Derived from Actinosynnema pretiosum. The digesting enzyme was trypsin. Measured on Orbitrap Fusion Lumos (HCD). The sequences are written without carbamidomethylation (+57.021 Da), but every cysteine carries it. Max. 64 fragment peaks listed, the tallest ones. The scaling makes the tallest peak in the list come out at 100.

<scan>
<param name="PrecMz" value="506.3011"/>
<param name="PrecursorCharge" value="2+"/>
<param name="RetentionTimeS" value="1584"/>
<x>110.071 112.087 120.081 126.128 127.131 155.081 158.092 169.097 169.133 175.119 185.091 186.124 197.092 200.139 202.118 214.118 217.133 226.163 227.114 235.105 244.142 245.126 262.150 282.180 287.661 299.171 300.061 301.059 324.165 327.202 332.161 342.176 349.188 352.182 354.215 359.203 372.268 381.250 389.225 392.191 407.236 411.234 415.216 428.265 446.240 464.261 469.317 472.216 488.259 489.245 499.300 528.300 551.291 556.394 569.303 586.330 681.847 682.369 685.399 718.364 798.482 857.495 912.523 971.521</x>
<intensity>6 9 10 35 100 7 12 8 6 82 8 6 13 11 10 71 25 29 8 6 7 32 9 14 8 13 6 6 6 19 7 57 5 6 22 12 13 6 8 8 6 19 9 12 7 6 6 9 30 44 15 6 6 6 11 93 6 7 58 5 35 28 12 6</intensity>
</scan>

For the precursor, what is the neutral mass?
1010.588 Da, found by subtracting 1.00728 from the m/z and multiplying the difference by 2.

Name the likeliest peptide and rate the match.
{"VNLVSAGPVR": "99%"}

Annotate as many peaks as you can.
175.119 [y1] | 428.265 [y4] | 499.300 [y5] | 586.330 [y6] | 685.399 [y7] | 798.482 [y8] | 912.523 [y9] | 214.118 [b2] | 327.202 [b3] | 158.092 [y1-NH3] | 354.215 [y3-NH3] | 411.234 [y4-NH3] | 569.303 [y6-NH3] | 197.092 [b2-NH3] | 186.124 [a2] | 155.081 [GP internal] | 112.087 [immonium R-NH3]